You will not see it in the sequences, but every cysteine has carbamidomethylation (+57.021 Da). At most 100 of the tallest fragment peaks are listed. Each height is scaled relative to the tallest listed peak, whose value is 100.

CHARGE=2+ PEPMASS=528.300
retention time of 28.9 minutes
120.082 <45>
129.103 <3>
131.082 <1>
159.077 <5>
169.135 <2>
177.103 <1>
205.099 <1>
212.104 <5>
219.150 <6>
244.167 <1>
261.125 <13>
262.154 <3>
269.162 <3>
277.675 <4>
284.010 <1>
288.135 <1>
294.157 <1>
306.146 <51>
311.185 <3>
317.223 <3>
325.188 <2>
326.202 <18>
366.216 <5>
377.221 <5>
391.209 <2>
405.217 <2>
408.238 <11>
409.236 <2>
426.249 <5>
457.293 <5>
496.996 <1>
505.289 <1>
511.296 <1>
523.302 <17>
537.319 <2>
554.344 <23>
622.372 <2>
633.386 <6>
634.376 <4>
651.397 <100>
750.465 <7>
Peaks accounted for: 244.167 [y2 +PK], 457.293 [y4 +GR], 554.344 [y5 +P], 277.675 [y5 2+], 651.397 [y6 +P], 326.202 [y6 2+], 750.465 [y7 +V], 159.077 [b2 +TG], 306.146 [b3 +F], 405.217 [b4 +V], 129.103 [y1-H2O], 537.319 [y5-NH3], 269.162 [y5-NH3 2+], 634.376 [y6-NH3], 288.135 [b3-H2O], 131.082 [a2], 377.221 [a4], 177.103 [internal GF-CO], 205.099 [internal GF], 311.185 [internal PGR], 408.238 [internal PPGR], 505.289 [internal PPGRP], 120.082 [imm(F)]
Peptide: TGFVPPGRPK
How sure: 90%
Alternatives: -
Modifications: none | Molecular formula: C49H78N14O12 | Theoretical neutral mass: 1054.5924 Da | Intensity explained: 79% | From protein: Exocyst complex component 3 (EXOC3, O60645) | Residues: 233-242 | Organism: Homo sapiens | Neutral mass: 1054.585 Da

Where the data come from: The sample analysed here came from Homo sapiens. Precursor fragmentation: HCD.